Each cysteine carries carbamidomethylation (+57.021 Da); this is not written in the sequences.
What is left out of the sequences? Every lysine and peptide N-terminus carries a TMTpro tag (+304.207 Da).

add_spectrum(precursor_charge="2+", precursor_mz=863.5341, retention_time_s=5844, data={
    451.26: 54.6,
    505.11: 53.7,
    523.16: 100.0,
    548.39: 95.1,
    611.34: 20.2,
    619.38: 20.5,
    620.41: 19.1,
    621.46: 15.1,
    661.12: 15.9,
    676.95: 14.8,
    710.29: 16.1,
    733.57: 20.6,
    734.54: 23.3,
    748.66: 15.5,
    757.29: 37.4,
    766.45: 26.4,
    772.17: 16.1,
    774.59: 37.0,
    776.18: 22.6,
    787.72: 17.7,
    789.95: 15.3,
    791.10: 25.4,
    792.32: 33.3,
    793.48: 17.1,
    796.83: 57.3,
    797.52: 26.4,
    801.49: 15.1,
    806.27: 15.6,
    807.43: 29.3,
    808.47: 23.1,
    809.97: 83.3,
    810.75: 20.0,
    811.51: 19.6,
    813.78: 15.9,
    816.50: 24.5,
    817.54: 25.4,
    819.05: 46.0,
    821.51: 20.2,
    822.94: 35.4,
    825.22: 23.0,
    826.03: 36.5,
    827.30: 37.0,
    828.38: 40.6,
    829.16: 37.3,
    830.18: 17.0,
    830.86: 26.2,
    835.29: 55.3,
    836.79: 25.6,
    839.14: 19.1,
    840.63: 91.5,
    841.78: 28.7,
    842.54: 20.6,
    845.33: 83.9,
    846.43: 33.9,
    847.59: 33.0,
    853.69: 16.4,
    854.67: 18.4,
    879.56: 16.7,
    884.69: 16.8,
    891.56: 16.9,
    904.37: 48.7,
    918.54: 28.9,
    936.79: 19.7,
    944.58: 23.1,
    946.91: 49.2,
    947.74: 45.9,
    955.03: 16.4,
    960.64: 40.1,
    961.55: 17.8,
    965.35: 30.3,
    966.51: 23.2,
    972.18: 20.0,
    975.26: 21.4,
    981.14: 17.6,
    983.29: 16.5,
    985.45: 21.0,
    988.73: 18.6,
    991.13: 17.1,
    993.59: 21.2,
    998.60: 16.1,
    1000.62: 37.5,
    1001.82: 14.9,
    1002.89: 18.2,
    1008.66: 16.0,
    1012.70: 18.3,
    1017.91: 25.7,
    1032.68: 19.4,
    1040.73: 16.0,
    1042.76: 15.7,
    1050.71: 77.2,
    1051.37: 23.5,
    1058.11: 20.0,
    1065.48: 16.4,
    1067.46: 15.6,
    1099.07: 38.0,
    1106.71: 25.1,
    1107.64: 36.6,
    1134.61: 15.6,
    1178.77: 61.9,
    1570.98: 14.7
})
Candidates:
- MALLNIFAPK, 0.90
Modified residues: only the fixed ones; Elemental formula: C69[13C]14H138N14[15N]4O18S; Calculated mass: 1725.0508 Da; Precursor error: +1.6 ppm; Share of listed intensity explained: 16%; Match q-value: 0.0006; Observed mass: 1725.054 Da; Residues the ladder does not order: M1-L3
Peak annotations: 451.26 y1, 548.39 y2, 619.38 y3, 620.41 b3, 733.57 b4, 766.45 y4, 854.67 prec-H2O++, 879.56 y5, 960.64 b6, 961.55 b6 13C, 993.59 y6, 1106.71 y7, 1107.64 b7, 1178.77 b8

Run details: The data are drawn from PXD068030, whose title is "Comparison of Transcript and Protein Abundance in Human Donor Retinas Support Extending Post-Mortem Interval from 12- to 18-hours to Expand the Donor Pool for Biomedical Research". The biological material was derived from Homo sapiens. The sample: material: retina (macular punch inferior to fovea); mixed in multiplex: post-mortem interval 12 h and 18 h, 7 donors; fraction: high pH fraction 50% acetonitrile. Protein cleavage by trypsin. Peptides were fragmented with CID and the spectra were recorded on Orbitrap Eclipse. MS2 resolution: low (0.5 m/z tolerance).